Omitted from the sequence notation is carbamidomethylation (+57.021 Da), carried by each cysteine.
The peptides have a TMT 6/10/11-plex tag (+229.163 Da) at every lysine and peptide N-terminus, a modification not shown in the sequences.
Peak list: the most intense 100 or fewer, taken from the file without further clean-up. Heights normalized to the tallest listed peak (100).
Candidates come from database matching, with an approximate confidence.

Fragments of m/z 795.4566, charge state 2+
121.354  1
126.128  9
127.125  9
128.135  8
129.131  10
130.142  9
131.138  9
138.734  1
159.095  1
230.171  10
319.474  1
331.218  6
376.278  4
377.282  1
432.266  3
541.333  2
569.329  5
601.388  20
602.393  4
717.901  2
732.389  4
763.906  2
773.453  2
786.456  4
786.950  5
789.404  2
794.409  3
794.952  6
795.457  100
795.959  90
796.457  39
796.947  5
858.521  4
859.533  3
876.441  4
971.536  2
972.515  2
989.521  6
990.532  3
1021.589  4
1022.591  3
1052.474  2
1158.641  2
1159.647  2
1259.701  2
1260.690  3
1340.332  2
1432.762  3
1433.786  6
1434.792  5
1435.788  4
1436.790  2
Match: TTHYGSLPQK (99%)
Mods: only the fixed ones; Elemental formula: C66[13C]8H118N16[15N]2O20; Error: +0.5 ppm; Explained intensity: 87%; Cleavages seen: 8 of 9; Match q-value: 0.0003; Protein match: Myelin basic protein (Mbp, P04370)
Peak annotations:
- tag reporter, 126.13
- tag reporter, 127.13
- tag reporter, 128.14
- tag reporter, 129.13
- tag reporter, 130.14
- tag reporter, 131.14
- tag ion, 230.17
- b1, 331.22
- y1, 376.28
- y1 13C, 377.28
- b2, 432.27
- a3, 541.33
- b3, 569.33
- y3, 601.39
- y3 13C, 602.39
- b4, 732.39
- precursor-H2O++, 786.46
- precursor-NH3++, 786.95
- b5, 789.40
- precursor++, 795.46
- precursor++ 13C, 795.96
- precursor++ 13C2, 796.46
- y6, 858.52
- b6, 876.44
- b7, 989.52
- b7 13C, 990.53
- y7, 1021.59
- y7 13C, 1022.59
- y8, 1158.64
- y8 13C, 1159.65
- y9, 1259.70

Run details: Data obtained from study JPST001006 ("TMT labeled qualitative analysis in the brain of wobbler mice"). The sample is from Mus musculus. The sample: material: brain; tmt mix: wobbler and wild type; fraction: 12. The proteins were cleaved with trypsin. MS/MS acquired on Q Exactive.